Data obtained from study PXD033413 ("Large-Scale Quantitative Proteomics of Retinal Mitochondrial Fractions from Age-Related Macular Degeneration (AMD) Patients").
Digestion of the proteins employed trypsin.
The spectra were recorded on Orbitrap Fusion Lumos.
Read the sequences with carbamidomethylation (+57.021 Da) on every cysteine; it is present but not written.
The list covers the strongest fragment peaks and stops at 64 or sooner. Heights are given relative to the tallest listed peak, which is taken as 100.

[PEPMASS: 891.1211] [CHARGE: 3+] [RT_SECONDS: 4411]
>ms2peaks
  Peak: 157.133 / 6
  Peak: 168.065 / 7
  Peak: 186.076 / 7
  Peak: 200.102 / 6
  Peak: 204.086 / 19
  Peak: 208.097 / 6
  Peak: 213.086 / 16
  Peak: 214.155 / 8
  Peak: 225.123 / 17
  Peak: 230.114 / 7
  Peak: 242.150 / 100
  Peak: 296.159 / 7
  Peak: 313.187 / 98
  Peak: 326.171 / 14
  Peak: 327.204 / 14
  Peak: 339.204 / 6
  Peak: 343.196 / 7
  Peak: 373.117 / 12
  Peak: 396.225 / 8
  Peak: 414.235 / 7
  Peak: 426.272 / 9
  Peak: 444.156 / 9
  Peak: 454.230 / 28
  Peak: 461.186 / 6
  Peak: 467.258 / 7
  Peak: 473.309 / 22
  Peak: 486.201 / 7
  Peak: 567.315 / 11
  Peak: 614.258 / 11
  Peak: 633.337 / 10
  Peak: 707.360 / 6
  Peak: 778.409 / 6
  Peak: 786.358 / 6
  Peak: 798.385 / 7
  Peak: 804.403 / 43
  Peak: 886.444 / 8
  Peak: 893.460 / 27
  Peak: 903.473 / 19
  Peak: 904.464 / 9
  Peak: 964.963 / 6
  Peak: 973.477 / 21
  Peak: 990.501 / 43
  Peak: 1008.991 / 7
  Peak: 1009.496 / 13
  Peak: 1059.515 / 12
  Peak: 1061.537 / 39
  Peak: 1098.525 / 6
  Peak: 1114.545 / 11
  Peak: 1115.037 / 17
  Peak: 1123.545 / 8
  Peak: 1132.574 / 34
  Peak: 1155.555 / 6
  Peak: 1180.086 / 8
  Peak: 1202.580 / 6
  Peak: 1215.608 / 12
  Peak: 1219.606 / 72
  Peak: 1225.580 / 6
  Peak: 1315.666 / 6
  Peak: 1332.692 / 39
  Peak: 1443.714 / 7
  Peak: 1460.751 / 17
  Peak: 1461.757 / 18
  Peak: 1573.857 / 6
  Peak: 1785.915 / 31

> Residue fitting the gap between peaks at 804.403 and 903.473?
The match is valine (V): gap 99.070, residue mass 99.068.

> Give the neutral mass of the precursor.
Neutral mass: 2670.341 Da; formula: (m/z − 1.00728) × 3.

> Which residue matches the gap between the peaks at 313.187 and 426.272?
It works out to 113.085, which fits leucine or isoleucine (L/I) (residue mass 113.084).

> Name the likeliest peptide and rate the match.
IQALQTACPDLQLSAASVGNCPTKK, probability 0.99

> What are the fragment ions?
200.102 is int QA, 213.086 is int PD, 214.155 is a2, 225.123 is b2-NH3, 230.114 is int QT, 242.150 is b2, 296.159 is b3-NH3, 313.187 is b3, 326.171 is int PDL, 327.204 is int PTK, 343.196 is int LQT, 373.117 is int CPD, 414.235 is int ALQT, 426.272 is b4, 444.156 is int ACPD, 454.230 is int PDLQ, 473.309 is y4, 486.201 is int CPDL, 567.315 is int PDLQL, 633.337 is y5, 778.409 is y15-H2O 2+, 804.403 is y7, 886.444 is b8, 893.460 is y17 2+, 903.473 is y8, 964.963 is y18-NH3 2+, 973.477 is y18 2+, 990.501 is y9, 1008.991 is y19 2+, 1009.496 is y19 2+ M+1, 1059.515 is y20 2+, 1061.537 is y10, 1098.525 is b10, 1115.037 is y21-NH3 2+, 1123.545 is y21 2+, 1132.574 is y11, 1180.086 is y22 2+, 1202.580 is y12-NH3, 1215.608 is y23 2+, 1219.606 is y12, 1315.666 is y13-NH3, 1332.692 is y13, 1443.714 is y14-NH3, 1460.751 is y14, 1461.757 is y14 M+1, 1785.915 is y17